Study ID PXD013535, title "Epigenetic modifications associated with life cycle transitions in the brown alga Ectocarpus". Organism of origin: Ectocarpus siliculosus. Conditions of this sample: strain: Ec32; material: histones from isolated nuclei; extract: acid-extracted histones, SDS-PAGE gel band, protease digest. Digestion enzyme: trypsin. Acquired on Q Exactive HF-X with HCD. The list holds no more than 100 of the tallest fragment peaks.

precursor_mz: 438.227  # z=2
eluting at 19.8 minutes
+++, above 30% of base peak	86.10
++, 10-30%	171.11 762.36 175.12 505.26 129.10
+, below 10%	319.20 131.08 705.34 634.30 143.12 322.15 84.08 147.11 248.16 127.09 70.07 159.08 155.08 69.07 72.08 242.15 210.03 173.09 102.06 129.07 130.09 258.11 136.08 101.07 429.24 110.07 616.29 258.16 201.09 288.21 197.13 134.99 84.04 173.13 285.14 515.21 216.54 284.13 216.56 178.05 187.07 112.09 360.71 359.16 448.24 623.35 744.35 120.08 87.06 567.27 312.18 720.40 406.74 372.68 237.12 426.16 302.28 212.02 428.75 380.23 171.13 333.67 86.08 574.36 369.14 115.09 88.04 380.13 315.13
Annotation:
ion	m/z
y1	147.11
y2	248.16
y3	319.20
y4	448.24
y5	505.26
y6	634.30
y7	705.34
y8	762.36
b2	171.11
b3	242.15
y1-H2O	129.10
y1-NH3	130.09
y6-H2O	616.29
y8-H2O	744.35
y8-H2O++	372.68
a2	143.12
GA-CO internal	101.07
GA internal	129.07
AT-H2O internal	155.08
EG-CO internal	159.08
AT internal	173.09
EG internal	187.07
AE internal	201.09
GAE internal	258.11
GEAT internal	359.16
E-H2O immonium	84.04
K-NH3 immonium	84.08
L/I immonium	86.10
E immonium	102.06
Putative peptide: IGAEGEATK
Certainty: high, 99%
Close rivals: nothing close
PTMs: none; Chemical formula: C36H62N10O15; Theoretical neutral mass: 874.4396 Da; Explained intensity: 72%; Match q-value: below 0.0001; Protein match: 40S ribosomal protein S12 (Esi_0108_0011, D7FHF7); Position in protein: 102-110; Species: Ectocarpus siliculosus; Neutral mass: 874.439 Da